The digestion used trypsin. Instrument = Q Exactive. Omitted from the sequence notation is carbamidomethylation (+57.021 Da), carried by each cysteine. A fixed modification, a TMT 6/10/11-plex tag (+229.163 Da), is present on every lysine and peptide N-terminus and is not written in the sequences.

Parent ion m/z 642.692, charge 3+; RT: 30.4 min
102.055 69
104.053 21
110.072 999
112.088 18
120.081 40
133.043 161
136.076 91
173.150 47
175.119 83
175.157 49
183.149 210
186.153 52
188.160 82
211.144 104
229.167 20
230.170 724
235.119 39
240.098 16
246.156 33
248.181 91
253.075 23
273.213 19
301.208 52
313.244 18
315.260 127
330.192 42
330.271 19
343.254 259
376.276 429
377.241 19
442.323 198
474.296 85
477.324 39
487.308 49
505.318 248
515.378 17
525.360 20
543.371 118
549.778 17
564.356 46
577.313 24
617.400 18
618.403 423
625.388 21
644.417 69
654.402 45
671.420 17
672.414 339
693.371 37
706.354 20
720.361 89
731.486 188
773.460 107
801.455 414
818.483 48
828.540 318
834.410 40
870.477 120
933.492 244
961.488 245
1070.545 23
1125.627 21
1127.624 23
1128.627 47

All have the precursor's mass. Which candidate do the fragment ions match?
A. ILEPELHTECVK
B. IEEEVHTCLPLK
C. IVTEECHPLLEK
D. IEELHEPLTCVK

C (IVTEECHPLLEK). The b and y ions that match come to 2 for A, 2 for B, 13 for C and 2 for D.

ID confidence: high
Peak labels: {"102.06": "immonium E", "110.07": "immonium H", "133.04": "immonium C(cam)", "183.15": "int PL-28", "211.14": "int PL", "230.17": "tag ion", "235.12": "int HP", "315.26": "a1", "343.25": "b1", "376.28": "y1", "442.32": "b2", "474.30": "y6-18^2", "487.31": "y2-18", "505.32": "y2", "515.38": "a3", "525.36": "b3-18", "543.37": "b3", "549.78": "b7^2", "618.40": "y3", "644.42": "a4", "654.40": "b4-18", "672.41": "b4", "731.49": "y4", "773.46": "a5", "801.46": "b5", "828.54": "y5", "933.49": "a6", "961.49": "b6", "1125.63": "y7"}